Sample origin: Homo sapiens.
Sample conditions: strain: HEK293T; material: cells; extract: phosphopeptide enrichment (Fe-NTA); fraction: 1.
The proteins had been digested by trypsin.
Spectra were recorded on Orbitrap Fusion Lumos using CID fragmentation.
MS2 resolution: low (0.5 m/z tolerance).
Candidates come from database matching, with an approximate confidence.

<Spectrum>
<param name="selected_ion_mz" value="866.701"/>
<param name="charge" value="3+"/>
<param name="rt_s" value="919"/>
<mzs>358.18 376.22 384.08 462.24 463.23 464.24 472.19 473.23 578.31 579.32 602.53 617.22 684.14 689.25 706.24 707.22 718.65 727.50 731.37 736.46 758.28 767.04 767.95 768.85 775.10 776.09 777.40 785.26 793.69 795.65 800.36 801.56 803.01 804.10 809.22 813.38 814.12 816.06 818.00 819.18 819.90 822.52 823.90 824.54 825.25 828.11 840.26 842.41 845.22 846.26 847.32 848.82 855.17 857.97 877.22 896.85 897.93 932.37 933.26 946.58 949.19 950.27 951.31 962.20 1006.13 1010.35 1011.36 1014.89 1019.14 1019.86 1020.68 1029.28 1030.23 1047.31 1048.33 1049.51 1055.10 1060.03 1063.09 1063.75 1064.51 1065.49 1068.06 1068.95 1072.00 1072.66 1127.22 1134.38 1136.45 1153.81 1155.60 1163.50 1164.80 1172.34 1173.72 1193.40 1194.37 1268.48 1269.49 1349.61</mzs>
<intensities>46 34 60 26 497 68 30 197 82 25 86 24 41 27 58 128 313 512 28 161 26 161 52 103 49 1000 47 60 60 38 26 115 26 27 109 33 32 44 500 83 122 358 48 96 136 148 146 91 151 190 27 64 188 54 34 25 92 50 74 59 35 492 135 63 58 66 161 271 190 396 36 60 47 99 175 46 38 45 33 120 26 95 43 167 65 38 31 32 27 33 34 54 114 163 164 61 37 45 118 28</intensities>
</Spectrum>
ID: (+229.16)-QNGSNDS(+79.97)DRYSDNEEDSK(+229.16) 50% or (+229.16)-QNGSNDSDRYS(+79.97)DNEEDSK(+229.16) 45%
Source protein: Lamina-associated polypeptide 2, isoforms beta/gamma (TMPO, P42167) | Position in protein: 174-191 | Species: Homo sapiens | Measured neutral mass: 2597.081 Da
Fragment matches (best match):
y1 376.22
y2 463.23
y3 578.31
y4 707.22
y6 950.27
y7 1065.49
y10^2 736.46
y11^2 793.69
y12^2 877.22
y16^2 1063.75
b2 472.19
b6 845.22
b8 1127.22
b11^2 767.04
b12^2 825.25
b15^2 1011.36
y4-H2O 689.25
y6-H2O 932.37
y7-H2O 1047.31
y7-NH3 1048.33
y8-H2O 1134.38
y10-H2O^2 727.50
y16-H3PO4^2 1014.89
y17-H3PO4^2 1072.00
b8-H3PO4 1029.28
b11-H3PO4^2 718.65
b12-H3PO4^2 776.09
b16-H3PO4^2 1019.86
b17-H3PO4^2 1063.09
b6-NH3 or y12-H3PO4^2 828.11
y2+i 464.24
y3+i 579.32
y6+i 951.31
b8-H3PO4+i 1030.23
y7-NH3+i 1049.51